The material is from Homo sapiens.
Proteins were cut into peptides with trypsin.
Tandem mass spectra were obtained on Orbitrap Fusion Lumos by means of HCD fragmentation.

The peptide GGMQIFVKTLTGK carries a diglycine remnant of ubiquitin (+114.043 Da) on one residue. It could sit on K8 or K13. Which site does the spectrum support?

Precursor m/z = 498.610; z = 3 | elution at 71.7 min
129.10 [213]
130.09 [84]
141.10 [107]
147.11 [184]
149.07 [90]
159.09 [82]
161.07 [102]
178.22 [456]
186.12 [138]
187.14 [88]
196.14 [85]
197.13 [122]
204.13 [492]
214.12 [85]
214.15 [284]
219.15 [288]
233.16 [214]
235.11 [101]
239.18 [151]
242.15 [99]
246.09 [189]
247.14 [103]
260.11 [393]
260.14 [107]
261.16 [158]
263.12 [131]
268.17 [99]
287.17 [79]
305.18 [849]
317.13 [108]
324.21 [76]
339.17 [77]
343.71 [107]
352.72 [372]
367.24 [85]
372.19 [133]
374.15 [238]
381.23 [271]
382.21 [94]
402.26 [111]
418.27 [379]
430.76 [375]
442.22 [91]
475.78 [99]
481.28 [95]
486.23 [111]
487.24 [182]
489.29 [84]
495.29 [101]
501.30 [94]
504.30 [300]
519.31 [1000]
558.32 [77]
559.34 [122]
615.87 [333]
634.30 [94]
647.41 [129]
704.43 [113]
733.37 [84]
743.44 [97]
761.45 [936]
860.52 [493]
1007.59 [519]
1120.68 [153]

The site that agrees with y_2 at 204.13, y_3 at 305.18 and y_5 at 519.31 is K8 and not K13. The modification is on K8: GGMQIFVK[GG]TLTGK.

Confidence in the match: high, 99%
Interpreted peaks: y_5 = 519.31; y_6 = 761.45; y_3 = 305.18; y_8 = 1007.59; y_7 = 860.52; y_2 = 204.13; internal MQ = 260.11; y_4 = 418.27; y_7(2+) = 430.76; y_10-H2O(2+) = 615.87; y_8(2+) = 504.30; internal FV-CO = 219.15; internal QI-CO = 214.15; y_6(2+) = 381.23; b_4 = 374.15; internal IF-CO = 233.16; y_1-H2O = 129.10; b_3 = 246.09; y_1 = 147.11; b_5 = 487.24; internal IF = 261.16; y_9 = 1120.68; y_2-H2O = 186.12; internal GMQ = 317.13; internal FV = 247.14; y_8-H2O(2+) = 495.29; internal QI = 242.15; y_6-H2O = 743.44; b_6 = 634.30; y_5-H2O = 501.30; b_7 = 733.37; internal FVK[GG] = 489.29; y_1-NH3 = 130.09; y_3-H2O = 287.17